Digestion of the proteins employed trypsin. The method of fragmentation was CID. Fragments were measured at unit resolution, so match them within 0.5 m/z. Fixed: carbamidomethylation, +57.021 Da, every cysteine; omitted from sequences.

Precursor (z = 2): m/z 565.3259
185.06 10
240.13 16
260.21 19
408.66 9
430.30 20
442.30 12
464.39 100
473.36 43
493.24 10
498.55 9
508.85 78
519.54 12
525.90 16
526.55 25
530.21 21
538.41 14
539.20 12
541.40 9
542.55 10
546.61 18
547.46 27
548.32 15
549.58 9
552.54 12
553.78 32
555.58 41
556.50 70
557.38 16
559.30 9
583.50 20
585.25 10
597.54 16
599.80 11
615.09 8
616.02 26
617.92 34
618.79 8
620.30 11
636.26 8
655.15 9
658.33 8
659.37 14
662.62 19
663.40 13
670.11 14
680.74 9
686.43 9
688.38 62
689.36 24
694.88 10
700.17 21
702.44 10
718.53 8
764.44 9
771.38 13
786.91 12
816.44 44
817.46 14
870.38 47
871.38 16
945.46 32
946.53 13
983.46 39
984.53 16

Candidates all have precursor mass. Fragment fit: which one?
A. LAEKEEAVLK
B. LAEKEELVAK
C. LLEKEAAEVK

A
Matched b and y ions by option: 15 for A, 12 for B and 3 for C.

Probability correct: 0.99
Peak annotations:
m/z 260.21: y2
m/z 430.30: y4
m/z 559.30: y5
m/z 688.38: y6
m/z 816.44: y7
m/z 408.66: y7(2+)
m/z 945.46: y8
m/z 473.36: y8(2+)
m/z 508.85: y9(2+)
m/z 185.06: b2
m/z 442.30: b4
m/z 771.38: b7
m/z 870.38: b8
m/z 983.46: b9
m/z 556.50: precursor-H2O(2+)
m/z 689.36: y6 isotope
m/z 817.46: y7 isotope
m/z 871.38: b8 isotope
m/z 946.53: y8 isotope
m/z 984.53: b9 isotope